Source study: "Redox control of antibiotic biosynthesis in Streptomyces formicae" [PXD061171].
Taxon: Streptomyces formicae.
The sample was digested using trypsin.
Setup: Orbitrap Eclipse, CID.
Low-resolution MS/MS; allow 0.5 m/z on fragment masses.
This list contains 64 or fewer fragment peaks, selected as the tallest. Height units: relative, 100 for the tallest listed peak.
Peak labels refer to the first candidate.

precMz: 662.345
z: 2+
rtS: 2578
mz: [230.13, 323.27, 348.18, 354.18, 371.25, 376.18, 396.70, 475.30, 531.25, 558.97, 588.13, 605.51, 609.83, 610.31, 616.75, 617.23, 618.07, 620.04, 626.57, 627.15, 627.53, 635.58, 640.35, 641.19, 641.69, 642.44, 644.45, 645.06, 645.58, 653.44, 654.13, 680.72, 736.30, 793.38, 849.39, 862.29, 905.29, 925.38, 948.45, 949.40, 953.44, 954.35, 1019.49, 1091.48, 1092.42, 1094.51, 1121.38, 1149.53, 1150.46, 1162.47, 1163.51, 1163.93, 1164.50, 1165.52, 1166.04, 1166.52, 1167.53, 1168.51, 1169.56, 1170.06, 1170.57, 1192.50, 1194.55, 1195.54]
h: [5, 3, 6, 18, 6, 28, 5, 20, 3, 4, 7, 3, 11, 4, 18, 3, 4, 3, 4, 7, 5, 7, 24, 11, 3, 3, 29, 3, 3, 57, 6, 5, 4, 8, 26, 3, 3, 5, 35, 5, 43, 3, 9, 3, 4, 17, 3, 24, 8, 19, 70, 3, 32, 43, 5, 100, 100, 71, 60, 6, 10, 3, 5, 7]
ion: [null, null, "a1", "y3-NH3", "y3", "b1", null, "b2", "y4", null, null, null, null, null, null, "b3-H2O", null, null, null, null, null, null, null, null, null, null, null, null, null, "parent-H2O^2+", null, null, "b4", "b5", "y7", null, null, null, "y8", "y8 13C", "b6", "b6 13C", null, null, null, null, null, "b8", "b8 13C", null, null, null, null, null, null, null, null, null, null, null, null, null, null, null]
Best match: [TMTpro]-AVC[Carbamidomethyl]TGC[Carbamidomethyl]PVR
Probability: 99%
Formula: C48[13C]7H95N15[15N]2O16S2 | Share of listed intensity explained: 28% | From protein: Transcriptional regulator WhiB (whiB, A0ABY3WD21) | Residues: 33-41 | Species: Streptomyces formicae | Neutral mass: 1322.675 Da